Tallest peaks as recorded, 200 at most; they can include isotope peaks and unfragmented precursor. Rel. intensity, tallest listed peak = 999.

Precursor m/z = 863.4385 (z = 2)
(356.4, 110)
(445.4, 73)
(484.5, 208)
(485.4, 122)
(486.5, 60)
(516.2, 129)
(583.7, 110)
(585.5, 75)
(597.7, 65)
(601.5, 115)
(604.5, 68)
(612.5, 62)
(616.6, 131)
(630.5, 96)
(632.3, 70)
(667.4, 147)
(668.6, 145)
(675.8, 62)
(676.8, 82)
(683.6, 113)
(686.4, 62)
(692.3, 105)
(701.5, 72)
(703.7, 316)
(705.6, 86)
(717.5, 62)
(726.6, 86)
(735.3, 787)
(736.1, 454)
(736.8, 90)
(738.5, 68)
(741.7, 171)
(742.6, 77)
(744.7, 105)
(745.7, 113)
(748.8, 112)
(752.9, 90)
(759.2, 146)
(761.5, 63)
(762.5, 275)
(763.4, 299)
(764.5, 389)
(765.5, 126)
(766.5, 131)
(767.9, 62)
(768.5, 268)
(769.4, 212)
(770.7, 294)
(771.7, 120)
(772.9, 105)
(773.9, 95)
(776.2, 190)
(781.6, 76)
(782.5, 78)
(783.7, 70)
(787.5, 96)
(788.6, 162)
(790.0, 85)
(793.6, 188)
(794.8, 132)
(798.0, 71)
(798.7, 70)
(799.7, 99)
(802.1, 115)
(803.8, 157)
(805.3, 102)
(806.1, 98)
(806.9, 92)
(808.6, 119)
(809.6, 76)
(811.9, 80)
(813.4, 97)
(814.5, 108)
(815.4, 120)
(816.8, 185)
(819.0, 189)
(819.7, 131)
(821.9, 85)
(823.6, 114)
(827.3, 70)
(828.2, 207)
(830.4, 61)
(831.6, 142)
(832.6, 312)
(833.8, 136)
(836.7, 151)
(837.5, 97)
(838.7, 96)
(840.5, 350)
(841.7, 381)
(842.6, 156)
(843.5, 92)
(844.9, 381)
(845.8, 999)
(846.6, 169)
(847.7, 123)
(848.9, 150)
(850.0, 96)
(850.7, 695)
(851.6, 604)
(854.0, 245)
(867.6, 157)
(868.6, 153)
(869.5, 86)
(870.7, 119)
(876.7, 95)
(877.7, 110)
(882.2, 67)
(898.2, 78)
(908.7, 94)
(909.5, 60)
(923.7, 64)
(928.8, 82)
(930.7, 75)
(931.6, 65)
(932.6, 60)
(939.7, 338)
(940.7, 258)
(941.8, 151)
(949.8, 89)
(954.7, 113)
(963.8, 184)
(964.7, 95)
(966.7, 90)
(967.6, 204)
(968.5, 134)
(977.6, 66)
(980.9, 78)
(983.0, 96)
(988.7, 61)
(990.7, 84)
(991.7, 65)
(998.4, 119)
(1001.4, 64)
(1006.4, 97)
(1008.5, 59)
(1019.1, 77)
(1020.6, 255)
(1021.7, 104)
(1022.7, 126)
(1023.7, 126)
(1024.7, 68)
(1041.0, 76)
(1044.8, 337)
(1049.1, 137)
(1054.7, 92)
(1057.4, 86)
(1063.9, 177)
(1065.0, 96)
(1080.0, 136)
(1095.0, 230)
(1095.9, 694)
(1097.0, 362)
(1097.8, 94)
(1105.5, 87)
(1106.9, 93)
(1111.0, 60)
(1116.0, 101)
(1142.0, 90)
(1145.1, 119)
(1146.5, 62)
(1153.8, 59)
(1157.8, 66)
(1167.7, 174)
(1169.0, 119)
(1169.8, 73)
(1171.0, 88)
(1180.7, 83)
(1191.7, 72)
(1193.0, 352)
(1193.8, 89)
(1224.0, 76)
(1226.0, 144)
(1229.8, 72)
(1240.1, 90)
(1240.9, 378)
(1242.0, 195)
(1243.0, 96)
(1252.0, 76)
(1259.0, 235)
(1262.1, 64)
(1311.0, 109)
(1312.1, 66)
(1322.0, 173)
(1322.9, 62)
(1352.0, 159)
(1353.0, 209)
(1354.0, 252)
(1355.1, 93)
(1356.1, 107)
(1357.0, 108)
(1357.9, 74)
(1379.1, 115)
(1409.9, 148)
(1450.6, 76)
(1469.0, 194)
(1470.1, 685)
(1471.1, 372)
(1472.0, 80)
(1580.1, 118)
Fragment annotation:
616.6	y6
703.7	y7
850.7	y8
876.7	b8
949.8	y9
1023.7	b9
1024.7	b9 iso1
1063.9	y10
1065.0	y10 iso1
1180.7	b11-NH3
1193.0	y11
1193.8	y11 iso1
1322.0	y12
1322.9	y12 iso1
1409.9	b13
1580.1	b15
Leading candidate: AFDAEENVFSSLVGLK [0.90]
Mass error: +0.2 ppm | Matched intensity: 9% | Bonds covered: 9 of 15 | Neutral mass: 1724.862 Da

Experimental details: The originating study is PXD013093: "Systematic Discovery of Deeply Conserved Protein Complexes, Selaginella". The sample under study is from Selaginella moellendorffii. Native extract in Tris/NaCl/NP40 buffer; SEC or triple-column ion exchange (PolyWax, PolyWax, PolyCAT) HPLC fractionation; SP3 or ultrafiltration buffer exchange, reduction/alkylation, trypsin digest, C18 desalting; 75 min data-dependent LC-MS/MS on Orbitrap Fusion/Lumos. Experimental condition: run type: fraction series; material: green tissue; extract: native protein extract, size exclusion chromatography; fraction: SEC fraction 06. Digested with trypsin. Source instrument: Orbitrap Fusion Lumos. Fragment masses are of low resolution, good to about 0.5 m/z.